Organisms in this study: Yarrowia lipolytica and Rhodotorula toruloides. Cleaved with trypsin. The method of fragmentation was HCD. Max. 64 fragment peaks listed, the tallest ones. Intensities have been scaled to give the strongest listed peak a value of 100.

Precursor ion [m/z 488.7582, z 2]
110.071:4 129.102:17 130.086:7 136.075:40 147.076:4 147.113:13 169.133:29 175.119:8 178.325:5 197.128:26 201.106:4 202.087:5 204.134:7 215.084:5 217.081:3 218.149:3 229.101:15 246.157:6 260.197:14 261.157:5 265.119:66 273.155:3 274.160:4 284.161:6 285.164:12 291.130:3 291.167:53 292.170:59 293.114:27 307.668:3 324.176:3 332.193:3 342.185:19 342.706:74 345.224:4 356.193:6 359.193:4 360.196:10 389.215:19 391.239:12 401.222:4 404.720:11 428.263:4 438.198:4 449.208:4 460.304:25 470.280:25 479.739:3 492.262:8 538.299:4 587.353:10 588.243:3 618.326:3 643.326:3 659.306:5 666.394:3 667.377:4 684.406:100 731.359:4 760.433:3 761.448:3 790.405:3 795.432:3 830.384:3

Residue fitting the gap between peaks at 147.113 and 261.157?
With a residue mass of 114.043, asparagine (N) matches the gap of 114.044.

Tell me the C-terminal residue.
K (lysine).

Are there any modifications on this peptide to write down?
Negative.

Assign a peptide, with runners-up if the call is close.
- YEPVVGANK 99%

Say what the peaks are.
y1-H2O 129.102
y1-NH3 130.086
immonium Y 136.075
y1 147.113
internal PV-CO 169.133
internal PV 197.128
y2 261.157
a2 265.119
b2 293.114
y3 332.193
y7^2+ 342.706
y4 389.215
internal PVVGAN 538.299
y6 587.353
y7-NH3 667.377
y7 684.406
y8-H2O 795.432

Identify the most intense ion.
Identity of m/z 684.406: y7 - the last 7 residues (PVVGANK), charge 1+.

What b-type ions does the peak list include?
b2.

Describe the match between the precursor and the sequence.
We calculate m/z 488.7585, so the error is -0.7 ppm.